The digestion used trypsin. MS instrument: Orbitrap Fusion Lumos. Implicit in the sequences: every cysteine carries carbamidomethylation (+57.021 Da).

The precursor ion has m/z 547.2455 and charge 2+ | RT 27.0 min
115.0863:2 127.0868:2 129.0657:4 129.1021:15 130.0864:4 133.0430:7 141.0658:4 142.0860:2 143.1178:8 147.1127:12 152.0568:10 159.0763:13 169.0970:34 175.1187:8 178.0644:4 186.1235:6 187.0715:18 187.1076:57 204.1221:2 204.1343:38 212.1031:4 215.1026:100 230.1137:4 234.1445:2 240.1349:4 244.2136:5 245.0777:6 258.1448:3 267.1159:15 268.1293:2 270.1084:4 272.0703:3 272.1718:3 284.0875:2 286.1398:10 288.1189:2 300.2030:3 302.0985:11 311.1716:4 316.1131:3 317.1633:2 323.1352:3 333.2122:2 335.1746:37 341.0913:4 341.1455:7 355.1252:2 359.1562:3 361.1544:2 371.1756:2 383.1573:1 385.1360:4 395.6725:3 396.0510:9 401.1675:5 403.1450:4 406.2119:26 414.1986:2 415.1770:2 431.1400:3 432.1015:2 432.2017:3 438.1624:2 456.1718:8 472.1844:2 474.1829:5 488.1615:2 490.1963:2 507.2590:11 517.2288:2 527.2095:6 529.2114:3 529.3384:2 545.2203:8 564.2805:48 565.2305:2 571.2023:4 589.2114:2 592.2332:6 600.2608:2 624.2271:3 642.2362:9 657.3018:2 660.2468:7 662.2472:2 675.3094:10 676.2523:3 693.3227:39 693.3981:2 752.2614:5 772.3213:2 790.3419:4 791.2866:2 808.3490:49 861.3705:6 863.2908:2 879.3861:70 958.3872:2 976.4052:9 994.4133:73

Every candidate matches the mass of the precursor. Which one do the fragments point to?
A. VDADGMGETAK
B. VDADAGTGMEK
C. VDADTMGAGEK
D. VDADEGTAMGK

D, VDADEGTAMGK. b and y ions that find a matching peak: 8 for A, 8 for B, 8 for C and 13 for D.

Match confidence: 99%
Ions assigned: 129.10: y1-18; 130.09: y1-17; 141.07: GT-18 internal; 147.11: y1; 159.08: GT internal; 186.12: y2-18; 187.07: DA internal; 187.11: a2; 204.13: y2; 212.10: GTA-18 internal; 215.10: b2; 230.11: GTA internal; 245.08: DE internal; 258.14: a3; 268.13: b3-18; 270.11: EGT-18 internal; 286.14: b3; 288.12: EGT internal; 302.10: DAD internal; 316.11: ADE internal; 317.16: y3-18; 335.17: y3; 359.16: EGTA internal; 361.15: GTAM internal; 383.16: b4-18; 395.67: y8-18^2; 401.17: b4; 403.15: DEGT internal; 406.21: y4; 431.14: DADE internal; 507.26: y5; 564.28: y6; 675.31: y7-18; 693.32: y7; 790.34: y8-18; 808.35: y8; 861.37: y9-18; 879.39: y9; 976.41: y10-18; 994.41: y10